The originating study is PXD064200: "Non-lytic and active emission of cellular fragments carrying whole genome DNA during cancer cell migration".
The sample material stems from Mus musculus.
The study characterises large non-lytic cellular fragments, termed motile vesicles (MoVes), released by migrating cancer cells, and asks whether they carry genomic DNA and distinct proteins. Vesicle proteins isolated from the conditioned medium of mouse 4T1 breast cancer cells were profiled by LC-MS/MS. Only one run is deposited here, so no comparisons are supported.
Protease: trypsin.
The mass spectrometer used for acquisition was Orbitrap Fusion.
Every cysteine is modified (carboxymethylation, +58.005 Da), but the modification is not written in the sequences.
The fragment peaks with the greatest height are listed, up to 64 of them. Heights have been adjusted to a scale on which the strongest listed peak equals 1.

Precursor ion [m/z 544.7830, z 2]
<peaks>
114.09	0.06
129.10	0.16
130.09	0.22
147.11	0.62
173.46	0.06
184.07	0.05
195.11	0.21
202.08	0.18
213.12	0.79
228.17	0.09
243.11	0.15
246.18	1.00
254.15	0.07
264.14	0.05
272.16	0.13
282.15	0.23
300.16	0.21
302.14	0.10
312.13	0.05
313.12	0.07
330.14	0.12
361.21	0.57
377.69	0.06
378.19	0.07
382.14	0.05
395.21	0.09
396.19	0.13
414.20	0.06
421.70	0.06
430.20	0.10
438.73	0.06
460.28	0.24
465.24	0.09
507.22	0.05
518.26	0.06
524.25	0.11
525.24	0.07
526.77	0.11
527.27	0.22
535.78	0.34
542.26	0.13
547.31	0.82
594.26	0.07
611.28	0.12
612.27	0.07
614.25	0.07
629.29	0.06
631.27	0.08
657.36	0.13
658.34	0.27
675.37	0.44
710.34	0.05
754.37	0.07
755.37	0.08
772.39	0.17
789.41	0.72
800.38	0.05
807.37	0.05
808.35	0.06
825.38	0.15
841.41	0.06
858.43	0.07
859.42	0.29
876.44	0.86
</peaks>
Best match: [Formyl]-IASNQSVDVK (fairly high)
Elemental formula: C45H77N13O18
Theoretical neutral mass: 1087.5510 Da
Explained intensity: 85%
Bond coverage: 8 of 9
Observed mass: 1087.551 Da
Residues the ladder does not order: I1-A2
Matched peaks:
147.11 → y1
246.18 → y2
361.21 → y3
460.28 → y4
547.31 → y5
675.37 → y6
789.41 → y7
395.21 → y7^2
876.44 → y8
438.73 → y8^2
213.12 → b2
300.16 → b3
414.20 → b4
542.26 → b5
629.29 → b6
129.10 → y1-H2O
130.09 → y1-NH3
228.17 → y2-H2O
657.36 → y6-H2O
658.34 → y6-NH3
772.39 → y7-NH3
858.43 → y8-H2O
859.42 → y8-NH3
465.24 → y9-H2O^2
195.11 → b2-H2O
282.15 → b3-H2O
396.19 → b4-H2O
524.25 → b5-H2O
611.28 → b6-H2O
710.34 → b7-H2O
825.38 → b8-H2O
114.09 → a1
272.16 → a3
535.78 → parent-H2O^2
184.07 → int(SN-H2O)
202.08 → int(SN)
243.11 → int(NQ)
302.14 → int(SVD)
312.13 → int(SNQ-H2O)
330.14 → int(SNQ)